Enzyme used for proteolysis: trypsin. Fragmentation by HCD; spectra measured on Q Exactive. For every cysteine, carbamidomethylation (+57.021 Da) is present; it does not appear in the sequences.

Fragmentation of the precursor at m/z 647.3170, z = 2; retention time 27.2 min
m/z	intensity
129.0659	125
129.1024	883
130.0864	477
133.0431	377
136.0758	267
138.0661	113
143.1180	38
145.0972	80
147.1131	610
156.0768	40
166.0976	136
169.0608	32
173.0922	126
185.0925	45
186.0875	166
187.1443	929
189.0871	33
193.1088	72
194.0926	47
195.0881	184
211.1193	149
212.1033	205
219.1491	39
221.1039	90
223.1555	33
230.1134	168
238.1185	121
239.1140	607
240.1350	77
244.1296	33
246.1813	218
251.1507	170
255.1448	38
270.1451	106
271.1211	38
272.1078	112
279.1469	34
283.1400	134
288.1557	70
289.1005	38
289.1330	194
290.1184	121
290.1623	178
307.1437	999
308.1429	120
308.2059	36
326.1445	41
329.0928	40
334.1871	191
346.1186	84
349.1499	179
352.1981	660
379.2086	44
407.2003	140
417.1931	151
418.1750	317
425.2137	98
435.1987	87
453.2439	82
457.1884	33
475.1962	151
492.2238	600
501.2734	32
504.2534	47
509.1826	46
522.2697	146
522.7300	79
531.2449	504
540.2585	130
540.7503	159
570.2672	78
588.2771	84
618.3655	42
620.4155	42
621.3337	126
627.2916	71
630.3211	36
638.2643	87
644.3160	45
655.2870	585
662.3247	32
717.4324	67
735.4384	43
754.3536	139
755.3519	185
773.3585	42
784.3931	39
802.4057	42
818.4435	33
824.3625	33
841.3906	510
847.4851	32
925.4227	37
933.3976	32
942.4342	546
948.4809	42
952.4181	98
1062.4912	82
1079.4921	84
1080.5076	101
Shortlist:
  TLHTSVYGQCK	0.99
Modifications: only the fixed ones | Monoisotopic mass: 1292.6183 Da | Mass error: +0.9 ppm | Matched intensity: 73% | Backbone bonds with an ion: 9 of 10 | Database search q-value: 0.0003
Marked peaks:
y1-H2O	129.1024
y1-NH3	130.0864
imm(C(cam))	133.0431
imm(Y)	136.0758
y1	147.1131
int. GQ	186.0875
a2	187.1443
int. TS	189.0871
int. HT-CO	211.1193
int. HT-H2O	221.1039
int. LH-CO	223.1555
int. HT	239.1140
int. LH	251.1507
int. TSV-H2O	270.1451
int. TSV	288.1557
y2-H2O	289.1330
y2-NH3	290.1184
y2	307.1437
int. HTS	326.1445
b3-H2O	334.1871
int. GQC	346.1186
int. YGQ	349.1499
b3	352.1981
y3-H2O	417.1931
y3-NH3	418.1750
int. HTSV	425.2137
y3	435.1987
b4	453.2439
y4-NH3	475.1962
y4	492.2238
int. YGQC	509.1826
b5-H2O	522.2697
y9-H2O(2+)	531.2449
y10-NH3(2+)	588.2771
b6-H2O	621.3337
y5-NH3	638.2643
y5	655.2870
y6	754.3536
b7-H2O	784.3931
b7	802.4057
y7-NH3	824.3625
y7	841.3906
y8	942.4342
y9	1079.4921